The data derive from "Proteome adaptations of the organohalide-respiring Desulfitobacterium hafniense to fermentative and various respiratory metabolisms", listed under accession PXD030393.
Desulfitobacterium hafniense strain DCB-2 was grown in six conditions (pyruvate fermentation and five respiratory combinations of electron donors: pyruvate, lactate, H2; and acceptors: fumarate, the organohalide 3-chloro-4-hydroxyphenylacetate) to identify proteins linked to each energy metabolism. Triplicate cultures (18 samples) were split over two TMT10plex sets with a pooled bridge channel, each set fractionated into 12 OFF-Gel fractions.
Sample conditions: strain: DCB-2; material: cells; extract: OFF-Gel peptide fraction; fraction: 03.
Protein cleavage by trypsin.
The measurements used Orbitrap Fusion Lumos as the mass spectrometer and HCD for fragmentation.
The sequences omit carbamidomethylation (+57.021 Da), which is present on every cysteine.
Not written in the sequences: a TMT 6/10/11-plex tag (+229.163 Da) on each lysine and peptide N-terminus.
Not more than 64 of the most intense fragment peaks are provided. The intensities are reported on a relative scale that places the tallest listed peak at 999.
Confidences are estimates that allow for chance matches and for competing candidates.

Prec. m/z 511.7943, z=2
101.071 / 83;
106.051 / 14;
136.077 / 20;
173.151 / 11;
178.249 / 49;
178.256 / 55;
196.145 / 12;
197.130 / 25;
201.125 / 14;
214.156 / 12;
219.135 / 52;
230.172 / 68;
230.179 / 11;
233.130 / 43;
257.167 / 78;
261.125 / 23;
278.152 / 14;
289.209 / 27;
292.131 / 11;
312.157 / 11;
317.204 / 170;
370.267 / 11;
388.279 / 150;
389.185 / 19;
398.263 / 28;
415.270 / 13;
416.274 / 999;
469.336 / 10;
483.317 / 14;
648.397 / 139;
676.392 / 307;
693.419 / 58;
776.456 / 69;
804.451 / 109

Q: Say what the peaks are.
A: 106.051 -> y1 +S, 219.135 -> y2 +L, 317.204 -> b1 +S, 416.274 -> b2 +V, 676.392 -> b4 +PY, 804.451 -> b5 +Q, 201.125 -> y2-H2O, 398.263 -> b2-H2O, 289.209 -> a1, 388.279 -> a2, 648.397 -> a4, 776.456 -> a5, 197.130 -> int(VP), 233.130 -> int(PY-CO), 261.125 -> int(PY), 292.131 -> int(YQ), 389.185 -> int(PYQ), 101.071 -> Q immonium, 136.077 -> Y immonium, 230.172 -> intact tag

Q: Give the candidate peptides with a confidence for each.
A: SVPYQLS
Confidence: 95%
Also possible: none

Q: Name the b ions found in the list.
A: b1, b2, b4 and b5.